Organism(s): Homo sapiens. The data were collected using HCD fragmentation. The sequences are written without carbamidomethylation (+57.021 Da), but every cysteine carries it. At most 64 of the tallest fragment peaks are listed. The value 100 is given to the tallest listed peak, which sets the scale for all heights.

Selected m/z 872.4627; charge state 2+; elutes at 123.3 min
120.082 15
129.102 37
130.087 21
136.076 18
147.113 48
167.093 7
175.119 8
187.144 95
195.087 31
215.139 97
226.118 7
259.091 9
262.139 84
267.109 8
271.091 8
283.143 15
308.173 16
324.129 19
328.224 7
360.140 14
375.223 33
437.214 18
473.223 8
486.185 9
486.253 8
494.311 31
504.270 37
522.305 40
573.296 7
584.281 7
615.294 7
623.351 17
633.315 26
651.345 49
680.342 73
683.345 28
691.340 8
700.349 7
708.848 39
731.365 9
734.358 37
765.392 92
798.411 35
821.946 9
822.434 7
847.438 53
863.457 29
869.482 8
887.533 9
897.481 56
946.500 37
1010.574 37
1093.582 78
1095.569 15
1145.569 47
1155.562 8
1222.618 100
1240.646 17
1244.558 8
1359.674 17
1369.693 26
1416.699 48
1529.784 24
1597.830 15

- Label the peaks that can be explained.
  147.113 = y1 +K, 262.139 = y2 +D, 375.223 = y3 +L, 504.270 = y4 +E, 633.315 = y5 +E, 734.358 = y6 +T, 847.438 = y7 +L, 946.500 = y8 +V, 1093.582 = y9 +F, 1222.618 = y10 +E, 1359.674 = y11 +H, 680.342 = y11^2, 1416.699 = y12 +G, 708.848 = y12^2, 1529.784 = y13 +L, 765.392 = y13^2, 821.946 = y14^2 +L, 215.139 = b2 +TL, 328.224 = b3 +L, 522.305 = b5 +GH, 651.345 = b6 +E, 798.411 = b7 +F, 897.481 = b8 +V, 1010.574 = b9 +L, 1240.646 = b11 +TE, 1369.693 = b12 +E, 1597.830 = b14 +LD, 129.102 = y1-H2O, 130.087 = y1-NH3, 486.253 = y4-H2O, 615.294 = y5-H2O, 700.349 = y12-NH3^2, 187.144 = a2, 494.311 = a5, 623.351 = a6, 869.482 = a8, 863.457 = p-H2O^2, 167.093 = internal-GH-CO, 195.087 = internal-GH, 259.091 = internal-EE, 267.109 = internal-HE, 308.173 = internal-LGH, 324.129 = internal-GHE, 360.140 = internal-TEE, 437.214 = internal-LGHE, 473.223 = internal-LTEE, 120.082 = F immonium

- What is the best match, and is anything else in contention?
  TLLGHEFVLTEELDK
Posterior probability: 0.99